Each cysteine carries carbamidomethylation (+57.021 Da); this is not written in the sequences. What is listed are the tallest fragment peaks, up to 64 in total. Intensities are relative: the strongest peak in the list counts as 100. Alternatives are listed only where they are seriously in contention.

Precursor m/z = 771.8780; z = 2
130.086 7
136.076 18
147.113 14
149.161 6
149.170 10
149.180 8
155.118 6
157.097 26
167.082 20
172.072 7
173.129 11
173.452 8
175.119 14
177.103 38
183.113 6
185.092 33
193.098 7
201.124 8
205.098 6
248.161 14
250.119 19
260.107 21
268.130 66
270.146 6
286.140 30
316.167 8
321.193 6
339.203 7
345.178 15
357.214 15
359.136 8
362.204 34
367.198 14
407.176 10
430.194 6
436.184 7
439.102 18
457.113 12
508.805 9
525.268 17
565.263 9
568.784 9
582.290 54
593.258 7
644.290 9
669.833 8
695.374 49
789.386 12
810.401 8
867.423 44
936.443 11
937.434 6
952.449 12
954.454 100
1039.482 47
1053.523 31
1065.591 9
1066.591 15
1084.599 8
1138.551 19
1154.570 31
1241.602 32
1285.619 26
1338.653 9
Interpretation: GFPSTVSGDIGYNTK
Estimated probability: 0.99
Theoretical neutral mass: 1541.7362 Da; Intensity explained: 67%; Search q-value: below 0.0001
Fragment annotation:
147.113	y(1)
248.161	y(2)
362.204	y(3)
525.268	y(4)
582.290	y(5)
695.374	y(6)
810.401	y(7)
867.423	y(8)
954.454	y(9)
1053.523	y(10)
1154.570	y(11)
1241.602	y(12)
1338.653	y(13)
669.833	y(13)++
205.098	b(2)
130.086	y(1)-NH3
345.178	y(3)-NH3
565.263	y(5)-NH3
936.443	y(9)-H2O
937.434	y(9)-NH3
568.784	y(11)-H2O++
177.103	a(2)
157.097	int(PS-CO)
167.082	int(PS-H2O)
173.129	int(TV-CO)
183.113	int(TV-H2O)
185.092	int(PS)
201.124	int(TV)
268.130	int(PST-H2O)
286.140	int(PST)
436.184	int(GYNT)
136.076	imm(Y)
Looks chimeric with: VCFVSYNSNEGIR/2 at m/z 772.86, with y(1) 175.119, b(2) 260.107, b(3) 407.176, y(7) 789.386, y(8) 952.449, y(9) 1039.482, y(10) 1138.551, y(11) 1285.619

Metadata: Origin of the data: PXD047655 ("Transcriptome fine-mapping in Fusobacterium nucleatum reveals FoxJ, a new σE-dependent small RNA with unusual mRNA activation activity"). The sample material stems from Fusobacterium nucleatum subsp. nucleatum ATCC 23726. Experimental condition: strain: ATCC 23726; material: cells; genome: NZ_CP028109.1. Proteolytic enzyme: trypsin. Spectra were recorded on Orbitrap Fusion using HCD fragmentation.